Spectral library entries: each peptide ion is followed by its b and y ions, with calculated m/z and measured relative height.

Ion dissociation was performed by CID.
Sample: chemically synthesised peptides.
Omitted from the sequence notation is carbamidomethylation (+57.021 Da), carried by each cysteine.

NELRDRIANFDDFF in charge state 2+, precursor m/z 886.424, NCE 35
730.3499,100 b12 2+
672.8364,54 b11 2+
628.3049,23 b5
764.8808,23 y12 2+
804.3199,20 y6
1144.5422,18 y9
513.2780,2 b4
541.7887,2 b9 2+
630.2882,2 y10 2+
784.4060,2 b6
1259.5691,2 y10
484.7672,1 b8 2+
572.7747,1 y9 2+
615.3229,1 b10 2+
708.3387,1 y11 2+
829.4021,1 y13 2+

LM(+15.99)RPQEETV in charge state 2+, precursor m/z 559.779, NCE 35
501.2397,100 b8 2+
900.4244,29 b7
417.2278,18 b3
702.3304,17 y6
219.1339,16 y2
450.7158,15 b7 2+
771.3818,14 b6
642.3392,11 b5
514.2806,8 b4
858.4316,8 y7
477.2191,5 y4
261.1267,4 b2
503.2371,4 y8 2+
386.1945,3 b6 2+
348.1765,2 y3
429.7194,2 y7 2+
1001.4720,2 b8

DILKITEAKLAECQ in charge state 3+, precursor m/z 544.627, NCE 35
743.4027,100 b13 2+
663.3874,81 b12 2+
598.8661,38 b11 2+
436.1497,18 y3
307.1071,17 y2
702.3818,16 y12 2+
884.5088,13 b8
507.1868,12 y4
620.2708,8 y5
563.3475,7 b10 2+
229.1183,6 b2
684.4291,6 b6
813.4716,6 b7
442.7580,4 b8 2+
583.3813,3 b5
342.2024,2 b3
645.8397,2 y11 2+
748.3658,2 y6
410.2051,1 y7 2+
525.2502,1 y9 2+

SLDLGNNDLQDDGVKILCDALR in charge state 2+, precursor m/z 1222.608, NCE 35
1144.6506,100 y10
1065.0364,86 y19 2+
1259.6776,66 y11
1179.0919,63 y21 2+
1615.8472,42 y14
747.3818,34 y6
988.5608,27 y8
1008.4944,25 y18 2+
1122.5499,24 y20 2+
860.4658,23 y7
1374.7046,22 y12
1185.5382,21 b11
1300.5652,20 b12
1087.6293,17 y9
1697.8341,17 b16
1502.7632,14 y13
634.2977,11 y5
922.9622,9 y16 2+
829.3687,8 b8
985.9780,8 b18 2+
359.2401,7 y3
942.4527,7 b9
1730.8741,7 y15
1810.9181,7 b17
808.4272,6 y14 2+
979.9836,6 y17 2+
1070.5112,6 b10
1079.0100,6 b20 2+
1456.6550,5 b14
1584.7500,4 b15
1844.9171,4 y16
1135.5521,3 b21 2+
1357.5867,3 b13
474.2671,2 y4
714.3417,2 b7
1970.9487,2 b18
600.2988,1 b6
630.3425,1 y11 2+
687.8559,1 y12 2+
792.8787,1 b15 2+
849.4207,1 b16 2+
905.9627,1 b17 2+

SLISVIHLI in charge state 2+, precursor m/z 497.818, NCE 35
681.4294,100 y6
794.5134,90 y7
201.1234,41 b2
314.2074,36 b3
397.7604,34 y7 2+
432.2711,34 b8 2+
382.2449,32 y3
454.3024,32 y8 2+
863.5349,22 b8
750.4509,21 b7
613.3920,16 b6
245.1860,15 y2
401.2395,12 b4
594.3973,12 y5
375.7291,10 b7 2+
341.2183,5 y6 2+
297.7023,1 y5 2+

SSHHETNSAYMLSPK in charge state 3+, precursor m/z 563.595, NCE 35
557.7311,100 b10 2+
738.3855,92 y6
476.1994,62 b9 2+
440.6808,35 b8 2+
575.3221,33 y5
679.2794,26 b6
331.1976,22 y3
809.4226,22 y7
444.2816,21 y4
623.2513,18 b11 2+
397.1648,13 b7 2+
723.3093,12 b13 2+
679.7933,11 b12 2+
369.6964,9 y6 2+
505.7524,9 y9 2+
896.4546,8 y8
951.3915,7 b9
244.1656,5 y2
448.7310,5 y8 2+
578.2318,5 b5
620.7975,5 y11 2+
225.0982,4 b4 2+
340.1433,4 b6 2+
405.2149,4 y7 2+
449.1891,4 b4
757.8564,4 y13 2+
771.8357,4 b14 2+
689.3270,3 y12 2+
793.3223,3 b7
1010.4976,3 y9
288.1647,2 y5 2+
289.6195,2 b5 2+
801.3725,2 y14 2+
880.3544,1 b8

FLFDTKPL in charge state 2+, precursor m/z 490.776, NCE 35
720.3926,100 y6
261.1598,38 b2
573.3243,14 y5
229.1547,9 y2
752.3978,9 b6
458.2973,8 y4
360.7000,6 y6 2+
408.2282,6 b3
523.2551,4 b4
357.2496,3 y3
624.3028,3 b5
417.2420,2 y7 2+
425.2289,2 b7 2+
833.4767,2 y7

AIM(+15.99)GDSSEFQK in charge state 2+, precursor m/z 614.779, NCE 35
522.7188,100 y9 2+
897.3948,62 y8
1044.4303,26 y9
332.1638,17 b3
725.3464,17 y6
422.2398,9 y3
638.3144,9 y5
504.2122,8 b5
840.3734,8 y7
579.2608,7 y10 2+
1082.4459,7 b10
551.2824,5 y4
807.3189,4 b8
591.2443,3 b6
954.3873,3 b9
185.1284,2 b2
275.1714,2 y2
389.1853,2 b4
678.2763,1 b7

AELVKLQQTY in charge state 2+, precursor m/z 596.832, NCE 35
910.5356,100 b8
496.7924,99 y8 2+
506.2953,98 b9 2+
780.4250,93 y6
782.4771,77 b7
413.2395,67 b4
283.1288,60 y2
314.1711,52 b3
879.4935,50 y7
411.1874,42 y3
992.5775,40 y8
654.4185,38 b6
1011.5833,33 b9
201.0870,31 b2
539.2460,30 y4
652.3301,30 y5
541.3344,20 b5
182.0812,19 y1
455.7715,9 b8 2+
561.3137,6 y9 2+
327.7129,3 b6 2+
440.2504,2 y7 2+

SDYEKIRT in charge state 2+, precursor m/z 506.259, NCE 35
405.2294,100 y6 2+
446.7298,39 b7 2+
517.3456,31 y4
389.2507,26 y3
646.3882,21 y5
276.1666,13 y2
462.7429,12 y7 2+
809.4516,10 y6
495.1722,8 b4
366.1296,7 b3
736.3512,7 b6
203.0663,4 b2
259.1765,2 y4 2+
623.2672,2 b5

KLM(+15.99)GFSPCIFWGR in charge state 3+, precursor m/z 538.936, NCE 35
565.2881,100 y4
525.7592,92 b9 2+
468.2314,73 y7 2+
418.2197,59 y3
678.3722,56 y5
469.2172,53 b8 2+
599.2934,53 b10 2+
511.7475,49 y8 2+
680.3436,41 b6
593.3116,26 b5
692.3331,26 b11 2+
283.1477,20 y4 2+
232.1404,13 y2
339.6897,12 y5 2+
937.4270,12 b8
419.7051,11 y6 2+
446.2432,9 b4
389.2217,8 b3
585.2817,8 y9 2+
687.3101,8 y11 2+
1050.5111,8 b9
340.6754,6 b6 2+
720.8438,5 b12 2+
175.1190,4 y1
613.7924,4 y10 2+
743.8521,4 y12 2+
242.1863,3 b2
838.4028,3 y6
935.4556,3 y7
223.6252,1 b4 2+

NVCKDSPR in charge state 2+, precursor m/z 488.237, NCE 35
359.2037,100 y3
474.2307,91 y4
381.6818,80 y6 2+
762.3563,79 y6
617.2712,57 b5
431.2160,56 y7 2+
602.3256,49 y5
374.1493,41 b3
272.1717,17 y2
175.1190,10 y1
401.1816,10 b7 2+
214.1186,9 b2
352.6552,7 b6 2+
801.3560,6 b7
704.3032,5 b6
502.2442,4 b4
301.6665,2 y5 2+
861.4247,2 y7
237.6190,1 y4 2+
251.6257,1 b4 2+

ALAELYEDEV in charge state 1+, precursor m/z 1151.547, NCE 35
1034.4677,100 b9
905.4251,40 b8
790.3981,27 b7
661.3555,24 b6
654.2617,11 y5
767.3458,8 y6
498.2922,6 b5
967.4255,6 y8
896.3884,4 y7
385.2082,2 b4